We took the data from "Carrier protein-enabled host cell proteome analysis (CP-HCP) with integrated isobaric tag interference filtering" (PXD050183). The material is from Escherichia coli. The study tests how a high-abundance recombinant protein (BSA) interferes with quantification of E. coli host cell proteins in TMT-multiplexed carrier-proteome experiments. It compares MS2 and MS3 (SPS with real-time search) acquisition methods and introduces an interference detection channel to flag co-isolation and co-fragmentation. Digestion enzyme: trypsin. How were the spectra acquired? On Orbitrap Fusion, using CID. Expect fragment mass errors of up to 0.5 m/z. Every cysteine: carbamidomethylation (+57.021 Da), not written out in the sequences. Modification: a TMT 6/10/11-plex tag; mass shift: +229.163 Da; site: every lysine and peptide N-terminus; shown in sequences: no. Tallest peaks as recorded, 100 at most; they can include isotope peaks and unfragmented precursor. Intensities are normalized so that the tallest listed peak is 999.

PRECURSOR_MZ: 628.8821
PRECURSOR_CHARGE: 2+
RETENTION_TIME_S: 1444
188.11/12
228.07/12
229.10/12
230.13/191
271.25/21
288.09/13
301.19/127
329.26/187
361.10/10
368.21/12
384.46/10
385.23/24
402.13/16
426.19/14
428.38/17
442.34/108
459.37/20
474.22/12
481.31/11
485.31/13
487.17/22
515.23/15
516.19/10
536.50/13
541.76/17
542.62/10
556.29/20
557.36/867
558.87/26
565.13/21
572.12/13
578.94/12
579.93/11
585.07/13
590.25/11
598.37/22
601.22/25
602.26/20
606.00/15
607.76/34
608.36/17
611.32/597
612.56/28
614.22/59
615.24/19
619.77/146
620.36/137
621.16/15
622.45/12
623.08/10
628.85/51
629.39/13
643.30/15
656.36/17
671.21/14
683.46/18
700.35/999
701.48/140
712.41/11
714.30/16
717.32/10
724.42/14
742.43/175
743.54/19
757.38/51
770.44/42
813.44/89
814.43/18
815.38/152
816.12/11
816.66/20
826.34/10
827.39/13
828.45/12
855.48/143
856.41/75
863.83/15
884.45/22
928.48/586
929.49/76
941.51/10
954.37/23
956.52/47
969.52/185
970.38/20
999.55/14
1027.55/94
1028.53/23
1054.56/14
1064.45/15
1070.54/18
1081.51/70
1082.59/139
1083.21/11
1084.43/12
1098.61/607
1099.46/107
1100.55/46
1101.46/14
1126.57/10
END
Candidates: {"VIDGQINLR": "99%"}
Mods: only the fixed ones | Intensity explained: 58% | Bond coverage: 8 of 8 | Protein match: Malate synthase A (aceB, P08997) | Position in protein: 129-137 | Organism: Escherichia coli
Fragment matches: 700.35 [y6+], 815.38 [y7+], 928.48 [y8+], 329.26 [b1+], 442.34 [b2+], 557.36 [b3+], 614.22 [b4+], 742.43 [b5+], 855.48 [b6+], 969.52 [b7+], 1082.59 [b8+], 271.25 [y2-NH3+], 385.23 [y3-NH3+], 301.19 [a1+], 619.77 [parent-H2O++], 615.24 [b4+ iso1], 701.48 [y6+ iso1], 743.54 [b5+ iso1], 856.41 [b6+ iso1], 929.49 [y8+ iso1], 970.38 [b7+ iso1]